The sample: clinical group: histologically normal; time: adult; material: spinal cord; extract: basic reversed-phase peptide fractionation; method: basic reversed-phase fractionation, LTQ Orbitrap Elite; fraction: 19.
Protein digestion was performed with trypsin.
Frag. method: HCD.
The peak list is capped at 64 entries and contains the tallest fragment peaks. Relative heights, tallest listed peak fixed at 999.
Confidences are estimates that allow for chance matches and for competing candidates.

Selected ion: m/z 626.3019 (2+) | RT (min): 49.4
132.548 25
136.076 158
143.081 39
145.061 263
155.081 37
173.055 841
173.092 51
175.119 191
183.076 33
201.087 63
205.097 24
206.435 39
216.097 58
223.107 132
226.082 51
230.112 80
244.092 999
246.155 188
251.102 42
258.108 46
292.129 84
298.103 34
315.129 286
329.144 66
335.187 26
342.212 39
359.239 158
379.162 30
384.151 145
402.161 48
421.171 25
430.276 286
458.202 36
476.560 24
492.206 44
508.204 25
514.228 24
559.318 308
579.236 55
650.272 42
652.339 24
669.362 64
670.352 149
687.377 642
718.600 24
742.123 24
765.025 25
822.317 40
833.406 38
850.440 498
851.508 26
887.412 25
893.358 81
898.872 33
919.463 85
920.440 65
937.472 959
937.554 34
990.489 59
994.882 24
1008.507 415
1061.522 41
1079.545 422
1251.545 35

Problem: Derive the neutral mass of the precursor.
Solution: 1250.589 Da, found by subtracting 1.00728 from the m/z and multiplying the difference by 2.

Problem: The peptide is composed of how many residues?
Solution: The peptide is 11 residues long.

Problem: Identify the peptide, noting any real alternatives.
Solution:
  [Carbamyl]-EAASYQEALAR: high

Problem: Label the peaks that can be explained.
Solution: y1 at 175.119, y2 at 246.155, y3 at 359.239, y4 at 430.276, y5 at 559.318, y6 at 687.377, y7 at 850.440, y8 at 937.472, y9 at 1008.507, y10 at 1079.545, b1 at 173.055, b2 at 244.092, b3 at 315.129, b4 at 402.161, b7 at 822.317, b8 at 893.358, y3-NH3 at 342.212, y6-H2O at 669.362, y6-NH3 at 670.352, y6-H2O²⁺ at 335.187, y7-NH3 at 833.406, y8-H2O at 919.463, y8-NH3 at 920.440, y9-H2O at 990.489, b2-H2O at 226.082, b4-H2O at 384.151, a1 at 145.061, a2 at 216.097, internal-AA at 143.081, internal-EA-CO at 173.092, internal-EA-H2O at 183.076, internal-EA at 201.087, internal-SY-CO at 223.107, internal-AAS at 230.112, internal-SY at 251.102, internal-QE at 258.108, internal-YQ at 292.129, internal-QEA at 329.144, internal-SYQ at 379.162, internal-YQE at 421.171, internal-YQEA at 492.206, internal-SYQE at 508.204, Imm-Y at 136.076

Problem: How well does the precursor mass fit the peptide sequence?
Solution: Taking 626.3018 as the calculated m/z, the error equals +0.1 ppm.